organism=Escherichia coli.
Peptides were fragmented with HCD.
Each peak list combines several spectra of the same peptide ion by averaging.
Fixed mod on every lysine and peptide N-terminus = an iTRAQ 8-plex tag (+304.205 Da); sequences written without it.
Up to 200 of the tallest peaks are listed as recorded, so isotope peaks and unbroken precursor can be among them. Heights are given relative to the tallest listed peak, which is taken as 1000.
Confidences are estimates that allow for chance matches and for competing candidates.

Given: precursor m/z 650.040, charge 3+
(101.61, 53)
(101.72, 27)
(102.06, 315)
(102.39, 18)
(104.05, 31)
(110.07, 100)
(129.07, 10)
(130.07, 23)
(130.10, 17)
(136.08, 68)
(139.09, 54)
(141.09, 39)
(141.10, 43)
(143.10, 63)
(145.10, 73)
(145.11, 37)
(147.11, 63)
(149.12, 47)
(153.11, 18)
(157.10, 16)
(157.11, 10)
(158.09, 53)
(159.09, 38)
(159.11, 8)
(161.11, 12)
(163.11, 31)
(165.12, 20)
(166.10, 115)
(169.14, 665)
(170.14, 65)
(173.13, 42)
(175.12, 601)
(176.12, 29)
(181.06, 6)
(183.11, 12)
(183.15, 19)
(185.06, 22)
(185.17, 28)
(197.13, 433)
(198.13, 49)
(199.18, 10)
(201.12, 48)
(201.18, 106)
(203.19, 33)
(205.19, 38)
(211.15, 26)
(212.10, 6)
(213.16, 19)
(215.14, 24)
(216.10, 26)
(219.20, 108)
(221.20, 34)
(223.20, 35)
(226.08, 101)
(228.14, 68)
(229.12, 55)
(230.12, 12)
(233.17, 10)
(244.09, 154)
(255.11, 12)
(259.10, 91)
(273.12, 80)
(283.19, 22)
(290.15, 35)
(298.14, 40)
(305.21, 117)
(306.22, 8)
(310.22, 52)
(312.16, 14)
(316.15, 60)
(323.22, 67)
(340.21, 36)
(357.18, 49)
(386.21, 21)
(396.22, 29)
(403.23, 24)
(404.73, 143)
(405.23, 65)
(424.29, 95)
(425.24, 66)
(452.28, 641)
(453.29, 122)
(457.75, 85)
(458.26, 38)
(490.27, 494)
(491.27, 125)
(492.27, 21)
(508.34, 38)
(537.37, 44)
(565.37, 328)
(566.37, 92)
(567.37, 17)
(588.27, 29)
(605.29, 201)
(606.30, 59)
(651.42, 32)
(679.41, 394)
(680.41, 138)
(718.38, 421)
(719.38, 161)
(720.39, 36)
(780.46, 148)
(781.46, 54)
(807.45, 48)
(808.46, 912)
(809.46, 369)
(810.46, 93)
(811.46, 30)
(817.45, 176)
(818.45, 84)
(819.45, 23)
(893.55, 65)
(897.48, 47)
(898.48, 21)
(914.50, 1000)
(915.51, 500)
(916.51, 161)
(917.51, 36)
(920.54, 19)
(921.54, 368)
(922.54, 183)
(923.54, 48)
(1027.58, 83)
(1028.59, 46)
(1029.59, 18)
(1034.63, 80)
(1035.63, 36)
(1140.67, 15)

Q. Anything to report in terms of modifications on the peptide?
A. No modification to report.

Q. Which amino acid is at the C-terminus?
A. Arginine, symbol R.

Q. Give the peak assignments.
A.
175.12 → y_1 +R
290.15 → y_2 +D
403.23 → y_3 +L
490.27 → y_4 +S
605.29 → y_5 +D
718.38 → y_6 +I
817.45 → y_7 +V
914.50 → y_8 +P
457.75 → y_8^2
1027.58 → y_9 +L
1140.67 → y_10 +L
452.28 → b_1 +F
565.37 → b_2 +I
679.41 → b_3 +N
808.46 → b_4 +E
921.54 → b_5 +L
1034.63 → b_6 +L
157.11 → y_1-H2O
158.09 → y_1-NH3
273.12 → y_2-NH3
386.21 → y_3-NH3
588.27 → y_5-NH3
897.48 → y_8-NH3
424.29 → a_1
537.37 → a_2
780.46 → a_4
893.55 → a_5
169.14 → int PV-CO
173.13 → int SL-CO
183.11 → int SL-H2O
183.15 → int LP-CO
185.17 → int VI-CO
197.13 → int PV
201.12 → int SL
211.15 → int LP
213.16 → int VI
216.10 → int NE-CO
226.08 → int NE-H2O
228.14 → int IN
229.12 → int ID
244.09 → int NE
298.14 → int IDS-H2O
310.22 → int LPV
316.15 → int IDS
357.18 → int INE
425.24 → int PVID
102.06 → imm. E
305.21 → cleaved tag
170.14 → int PV-CO+i
176.12 → y_1+i
198.13 → int PV+i
306.22 → cleaved tag+i
453.29 → b_1+i
458.26 → y_8^2+i
491.27 → y_4+i
492.27 → y_4+2i
566.37 → b_2+i
567.37 → b_2+2i
606.30 → y_5+i
680.41 → b_3+i
719.38 → y_6+i
720.39 → y_6+2i
781.46 → a_4+i
809.46 → b_4+i
810.46 → b_4+2i
811.46 → b_4+3i
818.45 → y_7+i
819.45 → y_7+2i
898.48 → y_8-NH3+i
915.51 → y_8+i
916.51 → y_8+2i
917.51 → y_8+3i
922.54 → b_5+i
923.54 → b_5+2i
1028.59 → y_9+i
1029.59 → y_9+2i
1035.63 → b_6+i

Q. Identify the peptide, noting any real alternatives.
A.
1) FINELLPVIDSLDR (99%)